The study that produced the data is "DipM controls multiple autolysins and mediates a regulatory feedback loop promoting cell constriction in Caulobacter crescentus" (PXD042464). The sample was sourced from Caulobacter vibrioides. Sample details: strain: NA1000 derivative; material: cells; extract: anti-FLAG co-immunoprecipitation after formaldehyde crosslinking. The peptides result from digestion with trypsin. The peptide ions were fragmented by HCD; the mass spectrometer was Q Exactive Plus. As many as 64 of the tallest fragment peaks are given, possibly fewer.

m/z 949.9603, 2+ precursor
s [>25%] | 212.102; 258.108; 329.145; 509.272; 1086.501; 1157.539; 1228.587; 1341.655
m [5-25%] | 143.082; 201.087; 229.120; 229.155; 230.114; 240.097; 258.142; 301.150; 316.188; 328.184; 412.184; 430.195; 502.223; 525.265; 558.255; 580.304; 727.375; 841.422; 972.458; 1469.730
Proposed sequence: ASAAEQLAANMNFASFQK, 0.99
Chemical formula: C82H127N23O27S; Calculated mass: 1897.8992 Da; Precursor error: +3.6 ppm; Intensity explained: 87%; Backbone bonds with an ion: 12 of 17; From protein: Protein translocase subunit SecY (secY, A0A0H3C710); Order taken from the database: A1-A3, S15-K18
Explained peaks: internal AA 143.08, internal AE 201.09, b3-H2O 212.10, b3 230.11, internal EQ-H2O 240.10, internal EQ 258.11, y2-NH3 258.14, b4 301.15, internal AEQ 329.15, b5-H2O 412.18, b5 430.20, y4 509.27, b6 558.26, y5 580.30, y6 727.38, y7 841.42, y8 972.46, y9 1086.50, y10 1157.54, y11 1228.59, y12 1341.66, y13 1469.73